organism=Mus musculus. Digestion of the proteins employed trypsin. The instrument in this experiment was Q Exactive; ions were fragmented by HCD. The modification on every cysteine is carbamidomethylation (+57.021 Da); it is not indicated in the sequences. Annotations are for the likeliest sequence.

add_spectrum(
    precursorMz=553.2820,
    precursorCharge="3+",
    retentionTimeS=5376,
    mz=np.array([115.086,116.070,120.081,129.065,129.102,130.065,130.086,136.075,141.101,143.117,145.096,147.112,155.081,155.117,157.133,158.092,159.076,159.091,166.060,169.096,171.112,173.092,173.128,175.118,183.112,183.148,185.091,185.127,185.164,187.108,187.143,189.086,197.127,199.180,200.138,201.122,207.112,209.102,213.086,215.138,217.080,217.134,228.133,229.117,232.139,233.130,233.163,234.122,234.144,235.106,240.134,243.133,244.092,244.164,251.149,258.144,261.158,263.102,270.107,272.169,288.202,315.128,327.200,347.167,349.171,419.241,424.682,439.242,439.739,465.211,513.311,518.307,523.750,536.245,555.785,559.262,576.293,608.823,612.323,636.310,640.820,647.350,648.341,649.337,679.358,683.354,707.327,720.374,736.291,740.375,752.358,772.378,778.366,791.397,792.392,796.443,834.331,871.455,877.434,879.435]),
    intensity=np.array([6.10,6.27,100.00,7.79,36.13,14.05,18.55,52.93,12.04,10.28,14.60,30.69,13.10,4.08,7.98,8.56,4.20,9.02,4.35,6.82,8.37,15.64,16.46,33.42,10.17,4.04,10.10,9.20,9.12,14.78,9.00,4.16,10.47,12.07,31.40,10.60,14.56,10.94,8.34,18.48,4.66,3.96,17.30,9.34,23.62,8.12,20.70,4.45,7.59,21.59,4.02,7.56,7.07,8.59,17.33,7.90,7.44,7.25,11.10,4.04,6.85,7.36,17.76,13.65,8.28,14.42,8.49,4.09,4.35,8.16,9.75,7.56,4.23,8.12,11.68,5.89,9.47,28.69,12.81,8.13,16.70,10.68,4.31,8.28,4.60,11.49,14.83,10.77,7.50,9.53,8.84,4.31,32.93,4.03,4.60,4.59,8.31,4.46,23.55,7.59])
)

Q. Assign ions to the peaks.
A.
120.081,immonium F
145.096,a2
155.081,b2-H2O
158.092,y1-NH3
173.092,b2
175.118,y1
232.139,y2
270.107,b3-H2O
315.128,int(DQA)
347.167,y3
555.785,y10++
612.323,y5
683.354,y6
796.443,y7

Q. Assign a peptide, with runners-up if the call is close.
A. ATDFIDQALAHKN(+0.98)GR [0.99]

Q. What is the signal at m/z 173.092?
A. m/z 173.092 corresponds to b2, i.e. the first 2 residues (AT), charge 1+.

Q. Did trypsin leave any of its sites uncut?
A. Yes; the enzyme missed 1, after K12.

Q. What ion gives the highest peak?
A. Ion immonium F is the peak at m/z 120.081: the immonium ion of phenylalanine.

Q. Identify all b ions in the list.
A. b2.